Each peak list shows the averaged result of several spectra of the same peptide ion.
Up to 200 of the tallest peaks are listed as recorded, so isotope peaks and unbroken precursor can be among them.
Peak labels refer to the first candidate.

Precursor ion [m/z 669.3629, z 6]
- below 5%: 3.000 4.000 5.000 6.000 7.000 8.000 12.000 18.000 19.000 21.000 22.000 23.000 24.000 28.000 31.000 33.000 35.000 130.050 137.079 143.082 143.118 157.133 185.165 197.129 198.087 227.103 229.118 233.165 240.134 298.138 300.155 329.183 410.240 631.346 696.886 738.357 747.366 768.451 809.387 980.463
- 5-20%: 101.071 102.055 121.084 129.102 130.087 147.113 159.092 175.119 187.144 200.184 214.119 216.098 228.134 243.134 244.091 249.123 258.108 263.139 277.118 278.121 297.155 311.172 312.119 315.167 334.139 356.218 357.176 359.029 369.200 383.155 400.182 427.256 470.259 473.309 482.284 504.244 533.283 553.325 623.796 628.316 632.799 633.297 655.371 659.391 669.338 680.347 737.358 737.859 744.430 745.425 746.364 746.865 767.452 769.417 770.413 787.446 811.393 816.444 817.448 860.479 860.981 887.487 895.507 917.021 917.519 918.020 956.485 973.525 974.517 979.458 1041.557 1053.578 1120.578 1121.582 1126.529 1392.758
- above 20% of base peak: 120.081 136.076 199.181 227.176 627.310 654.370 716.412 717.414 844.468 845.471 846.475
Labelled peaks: 175.119 y(1); 369.200 y(3); 482.284 y(4); 553.325 y(5); 654.370 y(6); 767.452 y(7); 895.507 y(8); 1053.578 y(10); 1392.758 y(13); 696.886 y(13)++; 860.479 y(16)++; 917.021 y(17)++; 258.108 b(2); 400.182 b(4); 632.799 b(14)++; 746.364 b(16)++; 816.444 y(15)-NH3++; 312.119 b(3)-NH3; 383.155 b(4)-NH3; 623.796 b(14)-H2O++; 737.358 b(16)-H2O++; 811.393 b(17)-NH3++; 101.071 a(1); 297.155 int VNT-H2O; 311.172 int NTI-H2O; 315.167 int VNT; 329.183 int NTI; 102.055 imm(E); 120.081 imm(F); 121.084 imm(F) isotope; 633.297 b(14)++ isotope; 655.371 y(6) isotope; 737.859 b(16)-H2O++ isotope; 738.357 b(16)-H2O++ 2nd isotope; 746.865 b(16)++ isotope; 747.366 b(16)++ 2nd isotope; 768.451 y(7) isotope; 860.981 y(16)++ isotope; 917.519 y(17)++ isotope; 918.020 y(17)++ 2nd isotope
Candidates, best first:
* QEAALGAGAAHSEALNFIVNTILAQKPELSAQLTAIGHR [good, 90%]
Mods: none
Formula: C176H288N52O55
Backbone bonds with an ion: 15 of 38
Protein: Acetate kinase (ackA, P0A6A3)
Residues whose order the peaks leave open: Q1-E2, L5-A14, L15-N16, F17-I22, A24-K26, P27-L29, S30-A31, G37-H38

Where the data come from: Source organism: Escherichia coli. Fragmentation = HCD.